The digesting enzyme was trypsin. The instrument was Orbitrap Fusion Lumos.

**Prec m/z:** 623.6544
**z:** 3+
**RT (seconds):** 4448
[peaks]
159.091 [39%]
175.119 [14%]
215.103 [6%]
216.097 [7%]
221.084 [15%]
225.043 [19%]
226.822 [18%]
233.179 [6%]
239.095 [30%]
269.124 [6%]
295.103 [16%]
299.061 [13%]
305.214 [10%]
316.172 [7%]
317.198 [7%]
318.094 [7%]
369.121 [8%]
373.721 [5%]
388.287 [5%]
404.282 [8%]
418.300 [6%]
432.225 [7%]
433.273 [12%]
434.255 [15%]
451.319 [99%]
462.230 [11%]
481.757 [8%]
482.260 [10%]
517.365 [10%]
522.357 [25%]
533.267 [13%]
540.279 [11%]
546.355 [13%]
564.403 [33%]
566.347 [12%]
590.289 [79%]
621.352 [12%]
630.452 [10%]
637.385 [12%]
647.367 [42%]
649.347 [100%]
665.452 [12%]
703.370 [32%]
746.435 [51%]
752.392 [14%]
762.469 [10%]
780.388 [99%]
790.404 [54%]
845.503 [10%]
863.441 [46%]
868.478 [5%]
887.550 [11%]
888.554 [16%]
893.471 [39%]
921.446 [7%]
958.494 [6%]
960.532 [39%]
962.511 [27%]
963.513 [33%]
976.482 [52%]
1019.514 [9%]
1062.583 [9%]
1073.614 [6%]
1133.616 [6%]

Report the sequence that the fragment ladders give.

Precursor record: m/z 623.6544 | charge 3+ | neutral mass 1867.941 Da.

Take water plus a proton (19.018) as the start and read the y series from the C-terminus:
y1 175.119: +156.101 = R
y? 462.230: +287.111 = possibly T + W (order not shown)
y? 533.267: +71.037 = A
y? 590.289: +57.022 = G
y? 703.370: +113.081 = L/I
y? 790.404: +87.034 = S
y? 976.482: +186.078 = W
Intact peptide (MH+) less the final y ion: 892.47 = a gap (residues unknown)

Take a proton (1.007) as the start and read the b series from the N-terminus:
b1 434.255: +433.248 = E with the terminal +304.21
b3 649.347: +215.092 = possibly N + T, or Q + S (order not shown)
b4 780.388: +131.041 = M
b5 893.471: +113.083 = L/I

Combined: [TMTpro]-E[215.092 Da]MLWSLGA[287.111 Da]R. These steps give only the mass of each gap. L stands for leucine or isoleucine, which have the same mass.

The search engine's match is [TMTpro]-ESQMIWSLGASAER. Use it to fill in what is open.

SQ accounts for the 215.092 gap (calc. 215.091).
SAE accounts for the 287.111 gap (calc. 287.112).
Peptide mass: 1867.942 Da (calculated).

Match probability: 0.99
Fragment matches:
mz,ion
159.091,immonium W
175.119,y1
216.097,internal-SQ
305.214,intact tag
434.255,b1
462.230,y4
533.267,y5
590.289,y6
621.352,a3
649.347,b3
703.370,y7
752.392,a4
780.388,b4
790.404,y8
893.471,b5
976.482,y9